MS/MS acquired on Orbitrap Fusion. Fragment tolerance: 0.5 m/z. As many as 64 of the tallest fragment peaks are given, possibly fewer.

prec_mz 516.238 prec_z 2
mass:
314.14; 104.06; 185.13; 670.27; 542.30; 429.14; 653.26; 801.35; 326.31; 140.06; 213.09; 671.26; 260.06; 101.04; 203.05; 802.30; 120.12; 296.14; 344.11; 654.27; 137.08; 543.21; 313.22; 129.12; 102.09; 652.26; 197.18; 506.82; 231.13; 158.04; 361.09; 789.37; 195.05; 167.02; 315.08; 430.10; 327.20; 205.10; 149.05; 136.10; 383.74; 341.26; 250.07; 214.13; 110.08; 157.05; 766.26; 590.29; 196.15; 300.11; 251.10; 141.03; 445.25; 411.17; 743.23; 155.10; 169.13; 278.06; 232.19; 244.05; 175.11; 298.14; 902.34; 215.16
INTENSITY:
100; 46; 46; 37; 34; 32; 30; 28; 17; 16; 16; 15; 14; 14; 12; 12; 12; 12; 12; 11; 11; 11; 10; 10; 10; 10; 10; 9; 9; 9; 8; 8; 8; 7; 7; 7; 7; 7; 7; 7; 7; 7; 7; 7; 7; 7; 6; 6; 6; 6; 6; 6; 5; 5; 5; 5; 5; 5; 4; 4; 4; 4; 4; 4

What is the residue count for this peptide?
The peptide has 8 residues.

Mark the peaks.
104.06,imm. M
167.02,y1-H2O+
185.13,y1+
203.05,a2+
213.09,b2-H2O+
231.13,b2+
296.14,y2-H2O+
314.14,y2+
344.11,b3-H2O+
411.17,y3-H2O+
429.14,y3+
430.10,y3+ 13C
542.30,y4+
543.21,y4+ 13C
652.26,y5-H2O+
653.26,y5-NH3+
654.27,y5-NH3+ 13C
670.27,y5+
671.26,y5+ 13C
801.35,y6+
802.30,y6+ 13C
902.34,y7+

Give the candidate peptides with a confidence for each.
ETMQIDER(+10) [0.99]

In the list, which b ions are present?
b2.

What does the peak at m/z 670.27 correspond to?
It is y5+ at m/z 670.27: the last 5 residues (QIDER), charge 1+.